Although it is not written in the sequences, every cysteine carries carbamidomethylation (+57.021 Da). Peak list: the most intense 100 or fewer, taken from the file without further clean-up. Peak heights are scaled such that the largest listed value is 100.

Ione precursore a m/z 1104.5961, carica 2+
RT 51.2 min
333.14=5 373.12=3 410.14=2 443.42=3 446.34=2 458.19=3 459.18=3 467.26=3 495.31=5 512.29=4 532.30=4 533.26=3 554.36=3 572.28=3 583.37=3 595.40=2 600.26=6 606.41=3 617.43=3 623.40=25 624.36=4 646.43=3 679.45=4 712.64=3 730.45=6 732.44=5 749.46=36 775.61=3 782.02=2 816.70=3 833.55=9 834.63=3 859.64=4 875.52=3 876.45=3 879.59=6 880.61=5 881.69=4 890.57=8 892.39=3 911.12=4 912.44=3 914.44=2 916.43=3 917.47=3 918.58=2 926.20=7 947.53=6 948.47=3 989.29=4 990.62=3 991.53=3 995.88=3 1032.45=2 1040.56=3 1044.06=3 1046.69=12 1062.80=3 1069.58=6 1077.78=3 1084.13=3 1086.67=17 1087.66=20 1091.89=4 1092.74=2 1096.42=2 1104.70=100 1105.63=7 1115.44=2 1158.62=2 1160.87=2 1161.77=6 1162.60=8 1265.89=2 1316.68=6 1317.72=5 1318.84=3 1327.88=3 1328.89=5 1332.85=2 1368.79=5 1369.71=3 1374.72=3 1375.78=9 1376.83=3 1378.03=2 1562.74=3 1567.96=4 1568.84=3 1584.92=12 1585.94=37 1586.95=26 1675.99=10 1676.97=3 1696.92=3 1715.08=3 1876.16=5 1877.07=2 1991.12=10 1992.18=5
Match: ILMHQPLGGVGGTATEISIN[+0.9840]AK
Probability: 0.98
Competing matches: n/a
Mods: deamidation on N20
Error: +7.1 ppm
Explained intensity: 42%
Backbone bonds with an ion: 14 of 21
Protein match: ATP-dependent Clp protease proteolytic subunit (clpP, U1FGU9)
Residues: 118-139
Species: Cutibacterium granulosum
Annotated peaks: 333.14: y3, 446.34: y4, 467.26: a4, 495.31: b4, 595.40: a5, 606.41: b5-NH3, 623.40: b5, 624.36: b5 M+1, 646.43: y6, 679.45: y15-H2O++, 775.61: y7, 782.02: b16++, 833.55: b7, 834.63: b7 M+1, 890.57: b8, 926.20: y19++, 1046.69: b10, 1086.67: b11-NH3, 1087.66: y11-H2O, 1160.87: b12, 1162.60: y12, 1332.85: b14, 1375.78: y15, 1376.83: y15 M+1, 1562.74: b16, 1567.96: y17-H2O, 1585.94: y17, 1586.95: y17 M+1, 1675.99: b17, 1676.97: b17 M+1, 1696.92: y18-NH3, 1876.16: b19, 1877.07: b19 M+1, 1991.12: b20, 1992.18: b20 M+1

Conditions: Sample source (organism): Cutibacterium granulosum DSM 20700. The protein sample was treated with trypsin for digestion. Recorded with CID fragmentation (instrument: Orbitrap Fusion Lumos). Fragment masses are of low resolution, good to about 0.5 m/z.